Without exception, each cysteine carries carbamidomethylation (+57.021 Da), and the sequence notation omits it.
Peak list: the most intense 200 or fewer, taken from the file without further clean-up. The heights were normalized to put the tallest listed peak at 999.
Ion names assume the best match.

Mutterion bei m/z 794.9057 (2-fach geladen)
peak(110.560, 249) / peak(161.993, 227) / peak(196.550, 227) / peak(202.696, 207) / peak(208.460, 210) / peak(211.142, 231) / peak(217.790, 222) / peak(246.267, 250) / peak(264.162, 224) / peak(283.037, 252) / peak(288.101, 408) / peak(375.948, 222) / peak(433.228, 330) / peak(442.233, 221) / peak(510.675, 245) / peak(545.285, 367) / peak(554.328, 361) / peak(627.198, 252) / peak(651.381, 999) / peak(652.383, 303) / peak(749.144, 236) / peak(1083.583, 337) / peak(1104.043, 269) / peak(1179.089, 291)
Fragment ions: y5+ at 554.328 | y6+ +P at 651.381 | y10+ at 1083.583 | b3-H2O+ at 288.101 | y6+ M+1 at 652.383
Candidate: SMSLSPTYAPPPVNK
Estimated confidence: toss-up, 60%
Other possibilities: none of these, toss-up, 40%
Neutral mass: 1587.797 Da

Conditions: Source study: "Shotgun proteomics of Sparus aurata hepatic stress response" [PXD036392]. Taxonomy: Sparus aurata. The proteins had been digested by trypsin. Source instrument: Q Exactive.